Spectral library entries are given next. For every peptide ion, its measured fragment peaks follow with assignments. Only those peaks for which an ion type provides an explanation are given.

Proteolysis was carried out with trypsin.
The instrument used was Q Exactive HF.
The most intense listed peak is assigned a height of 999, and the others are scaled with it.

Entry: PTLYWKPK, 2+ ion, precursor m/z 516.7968
(129.102 | 999) = y1-18, (136.076 | 447) = imm. Y, (147.114 | 242) = y1, (159.092 | 449) = imm. W,
(171.113 | 744) = a2, (181.097 | 511) = b2-18, (187.145 | 214) = TL-28 internal, (199.109 | 540) = b2,
(215.141 | 157) = TL internal, (226.155 | 256) = y2-18, (244.166 | 809) = y2, (249.159 | 316) = LY-28 internal,
(277.154 | 116) = LY internal, (294.182 | 235) = b3-18, (312.193 | 167) = b3, (322.156 | 145) = YW-28 internal,
(350.151 | 282) = YW internal, (354.250 | 107) = y3-18, (372.261 | 296) = y3, (378.204 | 176) = TLY internal,
(558.341 | 213) = y4, (721.399 | 399) = y5, (834.490 | 529) = y6, (935.534 | 451) = y7
How sure: secure

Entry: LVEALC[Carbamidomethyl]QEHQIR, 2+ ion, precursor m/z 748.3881
(175.119 | 228) = y1, (185.165 | 999) = a2, (213.160 | 613) = b2, (342.204 | 345) = b3,
(413.241 | 256) = b4, (553.320 | 248) = y4, (633.306 | 254) = y10-18^2, (810.418 | 554) = y6,
(970.465 | 956) = y7, (1083.521 | 460) = y8, (1154.575 | 483) = y9, (1283.610 | 671) = y10
How sure: secure